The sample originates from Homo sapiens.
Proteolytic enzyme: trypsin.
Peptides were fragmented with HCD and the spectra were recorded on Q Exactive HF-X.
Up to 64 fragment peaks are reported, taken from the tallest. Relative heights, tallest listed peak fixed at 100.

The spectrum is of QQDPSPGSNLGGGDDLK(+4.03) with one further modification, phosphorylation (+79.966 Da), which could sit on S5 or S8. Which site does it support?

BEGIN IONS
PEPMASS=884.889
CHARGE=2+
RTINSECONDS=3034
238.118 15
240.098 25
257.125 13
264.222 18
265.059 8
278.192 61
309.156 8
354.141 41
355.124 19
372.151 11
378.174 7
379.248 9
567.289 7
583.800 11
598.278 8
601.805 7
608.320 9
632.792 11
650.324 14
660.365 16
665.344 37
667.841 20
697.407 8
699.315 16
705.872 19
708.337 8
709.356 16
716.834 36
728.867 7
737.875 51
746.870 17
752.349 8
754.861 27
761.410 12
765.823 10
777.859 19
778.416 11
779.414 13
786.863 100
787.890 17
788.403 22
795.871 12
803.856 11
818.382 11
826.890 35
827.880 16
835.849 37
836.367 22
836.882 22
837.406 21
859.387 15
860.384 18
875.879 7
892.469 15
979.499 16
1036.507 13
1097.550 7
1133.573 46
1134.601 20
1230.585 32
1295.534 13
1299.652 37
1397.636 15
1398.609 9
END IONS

The modified site is S5, giving QQDPS(+79.97)PGSNLGGGDDLK(+4.03). A fit to y10 at 979.499, y11 at 1036.507 and y12 at 1133.573 is obtained with S5 and not with S8.

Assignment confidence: very high
Peak annotations: 264.222 y2, 379.248 y3, 608.320 y6, 665.344 y7, 778.416 y8, 892.469 y9, 979.499 y10, 1036.507 y11, 1133.573 y12, 567.289 y12^2, 1397.636 y14, 699.315 y14^2, 257.125 b2, 372.151 b3, 761.410 y8-NH3, 601.805 y13-H3PO4^2, 1299.652 y14-H3PO4, 650.324 y14-H3PO4^2, 240.098 b2-NH3, 354.141 b3-H2O, 355.124 b3-NH3, 875.879 prec-H2O^2